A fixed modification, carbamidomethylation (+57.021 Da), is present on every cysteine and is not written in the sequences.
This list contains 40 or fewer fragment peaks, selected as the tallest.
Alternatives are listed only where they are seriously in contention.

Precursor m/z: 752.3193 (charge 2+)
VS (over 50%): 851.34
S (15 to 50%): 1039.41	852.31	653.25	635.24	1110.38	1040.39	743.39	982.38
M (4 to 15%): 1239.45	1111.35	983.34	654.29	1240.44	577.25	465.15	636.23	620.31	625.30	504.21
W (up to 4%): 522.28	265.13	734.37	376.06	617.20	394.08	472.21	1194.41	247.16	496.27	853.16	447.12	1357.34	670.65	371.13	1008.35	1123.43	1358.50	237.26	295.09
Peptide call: YTEAGMPEEDAYK (confidence 0.99)
Modified residues: none
Molecular formula: C65H94N14O25S
Bonds covered: 9 of 12
Protein: Ketol-acid reductoisomerase, chloroplastic (KP509_25G011700, A0A8T2RQ10)
Protein positions: 340-352
Precursor neutral mass: 1502.624 Da
Order not shown by the fragments: Y1-T2, P7-E8, Y12-K13
Fragment annotation: {"247.16": "b2-H2O", "265.13": "b2", "376.06": "b3-H2O", "394.08": "b3", "447.12": "b4-H2O", "465.15": "b4", "496.27": "y4", "504.21": "b5-H2O", "522.28": "b5", "620.31": "y11(2+)", "625.30": "y5", "635.24": "b6-H2O", "653.25": "b6", "654.29": "b6 M+1", "743.39": "precursor-H2O(2+)", "851.34": "y7", "852.31": "y7 M+1", "982.38": "y8", "983.34": "y8 M+1", "1008.35": "b9", "1039.41": "y9", "1040.39": "y9 M+1", "1110.38": "y10", "1111.35": "y10 M+1", "1123.43": "b10", "1194.41": "b11", "1239.45": "y11", "1240.44": "y11 M+1"}

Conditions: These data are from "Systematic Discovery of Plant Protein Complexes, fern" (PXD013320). Organism: Ceratopteris richardii. Recorded for this sample: run type: fraction series; material: frond extract; extract: native extract, size exclusion chromatography. The peptides come from proteins digested with trypsin. Spectra from Orbitrap Fusion. Fragment tolerance: 0.5 m/z.